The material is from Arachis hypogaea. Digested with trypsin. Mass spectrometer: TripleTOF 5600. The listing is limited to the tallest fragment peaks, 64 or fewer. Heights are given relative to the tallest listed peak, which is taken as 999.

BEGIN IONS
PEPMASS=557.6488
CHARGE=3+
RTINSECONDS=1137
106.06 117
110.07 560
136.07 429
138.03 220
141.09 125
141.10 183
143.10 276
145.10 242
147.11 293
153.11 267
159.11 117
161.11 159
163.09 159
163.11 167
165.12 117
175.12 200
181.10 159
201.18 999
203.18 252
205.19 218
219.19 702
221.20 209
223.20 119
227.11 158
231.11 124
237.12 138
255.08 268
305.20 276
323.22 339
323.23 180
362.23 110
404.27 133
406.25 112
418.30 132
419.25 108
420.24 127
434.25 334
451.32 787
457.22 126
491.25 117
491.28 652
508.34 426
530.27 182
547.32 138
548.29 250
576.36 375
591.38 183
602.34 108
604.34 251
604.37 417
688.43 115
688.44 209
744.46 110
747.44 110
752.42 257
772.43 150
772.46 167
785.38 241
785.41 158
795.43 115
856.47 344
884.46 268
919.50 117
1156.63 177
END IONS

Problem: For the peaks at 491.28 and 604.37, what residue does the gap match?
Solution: It works out to 113.09, which fits leucine or isoleucine (L/I) (residue mass 113.08).

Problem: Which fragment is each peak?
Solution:
- y1, 451.32
- b2, 491.28
- y2, 508.34
- b3, 604.37
- a3, 576.36
- b1, 434.25
- y4, 752.42
- b9-CH4SO, 1156.63
- b5, 772.46
- b6, 919.50
- y4-CH4SO, 688.43

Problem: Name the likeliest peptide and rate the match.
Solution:
#1 [iTRAQ8plex]-EGLPAFPM[Oxidation]GK[iTRAQ8plex]: 0.99

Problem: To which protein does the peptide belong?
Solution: Ketol-acid reductoisomerase, chloroplastic (Ahy_A08g039902, A0A445BXM8), residues 423 to 432 (not unique: other genes encoding it, 3).